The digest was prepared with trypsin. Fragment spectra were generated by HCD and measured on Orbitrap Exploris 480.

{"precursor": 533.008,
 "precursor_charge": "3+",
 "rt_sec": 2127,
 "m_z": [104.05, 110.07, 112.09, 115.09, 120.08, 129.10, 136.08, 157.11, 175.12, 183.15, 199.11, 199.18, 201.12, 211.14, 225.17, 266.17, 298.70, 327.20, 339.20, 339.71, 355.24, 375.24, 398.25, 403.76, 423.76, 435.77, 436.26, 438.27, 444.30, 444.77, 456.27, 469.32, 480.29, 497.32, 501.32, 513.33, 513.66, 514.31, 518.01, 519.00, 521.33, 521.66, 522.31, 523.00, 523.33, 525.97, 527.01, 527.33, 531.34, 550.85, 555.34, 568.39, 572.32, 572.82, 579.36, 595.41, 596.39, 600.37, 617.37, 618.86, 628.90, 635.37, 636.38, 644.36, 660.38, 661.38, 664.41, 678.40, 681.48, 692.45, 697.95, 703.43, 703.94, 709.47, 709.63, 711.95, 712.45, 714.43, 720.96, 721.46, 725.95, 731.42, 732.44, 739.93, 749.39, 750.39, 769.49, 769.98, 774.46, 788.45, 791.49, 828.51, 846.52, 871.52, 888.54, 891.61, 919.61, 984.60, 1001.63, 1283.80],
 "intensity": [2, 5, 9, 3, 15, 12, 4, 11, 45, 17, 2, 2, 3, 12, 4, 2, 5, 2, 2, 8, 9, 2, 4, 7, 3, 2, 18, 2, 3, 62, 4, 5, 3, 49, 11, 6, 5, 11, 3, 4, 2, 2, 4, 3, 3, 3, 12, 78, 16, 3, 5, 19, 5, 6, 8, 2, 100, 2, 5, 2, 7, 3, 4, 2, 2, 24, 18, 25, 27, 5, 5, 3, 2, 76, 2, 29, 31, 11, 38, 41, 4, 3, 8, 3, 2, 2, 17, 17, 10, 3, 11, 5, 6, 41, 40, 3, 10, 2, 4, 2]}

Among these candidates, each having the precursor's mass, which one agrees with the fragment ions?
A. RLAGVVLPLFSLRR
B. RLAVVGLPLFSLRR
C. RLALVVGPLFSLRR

Answer: A, RLAGVVLPLFSLRR. b and y ions matched in the spectrum: 24 for A, 22 for B and 17 for C.

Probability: 99%
Fragment matches:
175.12	y_1
444.30	y_3
531.34	y_4
266.17	y_4++
678.40	y_5
339.71	y_5++
791.49	y_6
888.54	y_7
444.77	y_7++
1001.63	y_8
501.32	y_8++
550.85	y_9++
628.90	y_11++
664.41	y_12++
720.96	y_13++
398.25	b_4
497.32	b_5
596.39	b_6
298.70	b_6++
709.47	b_7
355.24	b_7++
403.76	b_8++
919.61	b_9
711.95	b_13++
157.11	y_1-H2O
513.33	y_4-H2O
514.31	y_4-NH3
661.38	y_5-NH3
774.46	y_6-NH3
871.52	y_7-NH3
435.77	y_7-H2O++
436.26	y_7-NH3++
984.60	y_8-NH3
480.29	b_5-NH3
579.36	b_6-NH3
692.45	b_7-NH3
703.43	b_13-NH3++
469.32	a_5
568.39	a_6
681.48	a_7
891.61	a_9
527.01	parent-H2O+++
527.33	parent-NH3+++
183.15	internal LP-CO
201.12	internal SL
211.14	internal LP
327.20	internal AGVV
714.43	internal PLFSLR
112.09	immonium R-NH3
120.08	immonium F
712.45	b_13++ M+1
721.46	y_13++ M+1